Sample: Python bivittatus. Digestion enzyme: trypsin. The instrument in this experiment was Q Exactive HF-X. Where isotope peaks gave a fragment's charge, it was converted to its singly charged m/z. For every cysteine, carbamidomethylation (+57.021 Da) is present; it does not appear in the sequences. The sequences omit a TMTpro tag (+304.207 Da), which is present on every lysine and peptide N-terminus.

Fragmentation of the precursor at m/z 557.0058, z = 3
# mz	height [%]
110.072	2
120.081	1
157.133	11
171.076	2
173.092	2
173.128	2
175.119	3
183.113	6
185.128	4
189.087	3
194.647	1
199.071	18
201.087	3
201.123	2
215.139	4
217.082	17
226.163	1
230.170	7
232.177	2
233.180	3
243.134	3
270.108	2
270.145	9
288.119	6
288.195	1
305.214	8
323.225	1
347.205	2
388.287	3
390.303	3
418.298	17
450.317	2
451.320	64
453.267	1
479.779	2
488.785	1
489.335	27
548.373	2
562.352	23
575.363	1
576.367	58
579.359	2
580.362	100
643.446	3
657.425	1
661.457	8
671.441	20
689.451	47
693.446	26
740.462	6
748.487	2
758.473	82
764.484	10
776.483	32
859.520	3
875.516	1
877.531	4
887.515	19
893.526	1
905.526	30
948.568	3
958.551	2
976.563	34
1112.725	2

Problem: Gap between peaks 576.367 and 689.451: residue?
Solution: A residue mass of 113.084, that of leucine or isoleucine (L/I), matches the observed gap of 113.084.

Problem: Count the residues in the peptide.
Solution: 10 residues.

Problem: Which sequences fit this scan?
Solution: LASLSEAIEK [0.99]

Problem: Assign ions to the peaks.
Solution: 157.13 (int(AI-CO)) | 173.09 (int(EA-CO)) | 173.13 (int(SL-CO)) | 183.11 (int(SL-H2O)) | 185.13 (int(AI)) | 189.09 (int(SE-CO)) | 199.07 (int(SE-H2O)) | 201.09 (int(EA)) | 201.12 (int(SL)) | 215.14 (int(IE-CO)) | 217.08 (int(SE)) | 226.16 (y1++) | 243.13 (int(IE)) | 270.11 (int(SEA-H2O)) | 288.12 (int(SEA)) | 305.21 (tag ion) | 390.30 (a1) | 418.30 (b1) | 451.32 (y1) | 489.34 (b2) | 548.37 (a3) | 562.35 (y2-H2O) | 576.37 (b3) | 580.36 (y2) | 661.46 (a4) | 671.44 (b4-H2O) | 689.45 (b4) | 693.45 (y3) | 748.49 (a5) | 758.47 (b5-H2O) | 764.48 (y4) | 776.48 (b5) | 875.52 (y5-H2O) | 877.53 (a6) | 887.52 (b6-H2O) | 893.53 (y5) | 905.53 (b6) | 948.57 (a7) | 958.55 (b7-H2O) | 976.56 (b7)

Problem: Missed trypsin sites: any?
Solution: The peptide contains none.

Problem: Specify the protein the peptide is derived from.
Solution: Dynactin subunit 1 (DCTN1, A0A9F5JBJ0), residues 1165 to 1174.

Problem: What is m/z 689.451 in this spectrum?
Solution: m/z 689.451 is assigned as b4, that is, the first 4 residues (LASL), charge 1+.